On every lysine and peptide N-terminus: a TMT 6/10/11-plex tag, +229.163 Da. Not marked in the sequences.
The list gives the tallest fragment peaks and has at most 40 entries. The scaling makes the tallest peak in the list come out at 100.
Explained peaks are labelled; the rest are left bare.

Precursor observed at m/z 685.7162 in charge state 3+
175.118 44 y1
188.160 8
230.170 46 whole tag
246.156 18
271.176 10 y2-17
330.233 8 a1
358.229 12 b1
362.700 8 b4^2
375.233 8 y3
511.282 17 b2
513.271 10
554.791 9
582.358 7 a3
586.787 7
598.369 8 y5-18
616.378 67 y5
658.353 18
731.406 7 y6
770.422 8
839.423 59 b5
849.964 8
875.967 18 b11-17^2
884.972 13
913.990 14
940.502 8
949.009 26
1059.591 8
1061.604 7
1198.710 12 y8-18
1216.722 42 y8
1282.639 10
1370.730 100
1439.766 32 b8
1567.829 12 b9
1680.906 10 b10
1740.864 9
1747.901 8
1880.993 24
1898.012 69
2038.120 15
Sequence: QH(ox)VNDQKDQLSLR, 90%
Elemental formula: C81[13C]8H149N25[15N]2O28; Monoisotopic mass: 2054.1274 Da; Mass error: -0.3 ppm; Organism: Canis lupus; Precursor neutral mass: 2054.127 Da

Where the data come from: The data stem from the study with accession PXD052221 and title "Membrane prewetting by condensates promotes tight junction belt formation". The sample derives from Canis lupus familiaris. The sample: strain: MDCK-II. Enzyme used for proteolysis: trypsin. What were the spectra measured on? Orbitrap Fusion Lumos.